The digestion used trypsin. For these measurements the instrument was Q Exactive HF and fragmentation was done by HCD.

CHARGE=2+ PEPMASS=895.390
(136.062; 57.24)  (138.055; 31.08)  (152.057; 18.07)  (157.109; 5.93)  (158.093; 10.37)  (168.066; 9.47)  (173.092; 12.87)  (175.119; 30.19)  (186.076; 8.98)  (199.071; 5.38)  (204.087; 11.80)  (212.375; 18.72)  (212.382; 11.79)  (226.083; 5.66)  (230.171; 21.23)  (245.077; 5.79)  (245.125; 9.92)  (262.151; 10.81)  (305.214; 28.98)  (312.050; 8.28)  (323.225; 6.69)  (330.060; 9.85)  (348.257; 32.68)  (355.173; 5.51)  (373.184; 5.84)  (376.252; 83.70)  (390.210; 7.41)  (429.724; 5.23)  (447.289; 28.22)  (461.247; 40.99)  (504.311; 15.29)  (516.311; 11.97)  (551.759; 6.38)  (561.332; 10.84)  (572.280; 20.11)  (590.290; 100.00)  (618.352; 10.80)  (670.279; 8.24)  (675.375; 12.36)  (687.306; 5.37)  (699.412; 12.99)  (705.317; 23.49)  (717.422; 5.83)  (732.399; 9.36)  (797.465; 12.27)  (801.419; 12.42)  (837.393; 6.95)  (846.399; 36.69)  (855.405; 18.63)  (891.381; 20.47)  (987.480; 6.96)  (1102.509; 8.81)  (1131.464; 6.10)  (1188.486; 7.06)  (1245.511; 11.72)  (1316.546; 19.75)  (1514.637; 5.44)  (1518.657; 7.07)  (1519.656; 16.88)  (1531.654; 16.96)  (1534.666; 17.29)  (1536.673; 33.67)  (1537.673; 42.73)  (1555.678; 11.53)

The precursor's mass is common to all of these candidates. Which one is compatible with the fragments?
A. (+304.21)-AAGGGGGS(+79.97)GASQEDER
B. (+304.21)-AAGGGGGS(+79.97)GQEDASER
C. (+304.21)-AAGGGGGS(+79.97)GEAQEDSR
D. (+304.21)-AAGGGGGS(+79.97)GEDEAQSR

Best fit: D
For the b and y ions, the match counts are 9 for A, 9 for B, 11 for C and 14 for D.

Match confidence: 99%
Annotation: {"y1-18": 157.11, "y1-17": 158.09, "y1": 175.12, "ED internal": 245.08, "y2-17": 245.13, "y2": 262.15, "whole tag": 305.21, "a1": 348.26, "y3-17": 373.18, "b1": 376.25, "y3": 390.21, "b2": 447.29, "y4": 461.25, "b3": 504.31, "b4": 561.33, "y5-18": 572.28, "y5": 590.29, "b5": 618.35, "b6": 675.38, "y6-18": 687.31, "y6": 705.32, "b7": 732.40, "b8-98": 801.42, "precursor-98^2": 846.40, "y8": 891.38, "b10-98": 987.48, "b11-98": 1102.51, "y12-98": 1131.46, "y13-98": 1188.49, "y14-98": 1245.51, "y15-98": 1316.55}